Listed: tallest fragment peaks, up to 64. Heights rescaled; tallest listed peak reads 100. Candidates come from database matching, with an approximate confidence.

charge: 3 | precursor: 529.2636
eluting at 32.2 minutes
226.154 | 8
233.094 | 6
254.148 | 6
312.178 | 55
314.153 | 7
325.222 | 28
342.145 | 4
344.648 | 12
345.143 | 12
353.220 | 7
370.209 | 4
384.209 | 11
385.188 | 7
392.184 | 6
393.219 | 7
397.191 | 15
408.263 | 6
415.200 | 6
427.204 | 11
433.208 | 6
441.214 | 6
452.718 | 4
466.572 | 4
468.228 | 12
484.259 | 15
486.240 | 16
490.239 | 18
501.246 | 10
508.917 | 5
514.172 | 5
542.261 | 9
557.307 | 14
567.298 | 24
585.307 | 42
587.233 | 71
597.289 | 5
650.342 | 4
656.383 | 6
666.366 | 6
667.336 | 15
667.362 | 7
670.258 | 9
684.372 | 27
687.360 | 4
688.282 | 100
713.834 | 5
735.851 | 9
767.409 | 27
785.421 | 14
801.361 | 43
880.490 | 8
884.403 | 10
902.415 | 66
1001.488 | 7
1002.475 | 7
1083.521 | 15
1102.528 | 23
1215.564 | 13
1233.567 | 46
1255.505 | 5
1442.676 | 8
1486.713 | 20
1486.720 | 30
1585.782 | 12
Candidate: VAT(-h2o)VMTVTLTC(cam)DHR
Certainty: fair
Competing matches: none in contention
Neutral mass: 1584.769 Da
Identified fragments: 226.154 is a3, 233.094 is int MT, 254.148 is b3, 312.178 is y2, 314.153 is int T(-h2o)VM, 325.222 is a4, 344.648 is y5++, 353.220 is b4, 385.188 is int AT(-h2o)VM, 392.184 is y6-H2O++, 415.200 is int T(-h2o)VMT, 427.204 is y3, 433.208 is int MTVT, 484.259 is b5, 501.246 is y8++, 514.172 is int TC(cam)DH, 557.307 is a6, 567.298 is b6-H2O, 585.307 is b6, 587.233 is y4, 656.383 is a7, 666.366 is b7-H2O, 684.372 is b7, 688.282 is y5, 767.409 is b8-H2O, 785.421 is b8, 801.361 is y6, 880.490 is b9-H2O, 884.403 is y7-H2O, 902.415 is y7, 1001.488 is y8, 1102.528 is y9, 1215.564 is y10-H2O, 1233.567 is y10, 1486.713 is y13, 1585.782 is p

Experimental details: Sample origin: Caulobacter vibrioides NA1000. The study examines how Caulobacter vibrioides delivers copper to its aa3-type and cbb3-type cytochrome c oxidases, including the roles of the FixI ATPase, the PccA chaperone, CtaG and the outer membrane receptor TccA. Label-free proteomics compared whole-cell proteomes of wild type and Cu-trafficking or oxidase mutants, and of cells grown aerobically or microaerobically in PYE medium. Sample conditions: strain: NA1000; material: whole cells. Proteins were digested with trypsin. The instrument in this experiment was timsTOF Pro.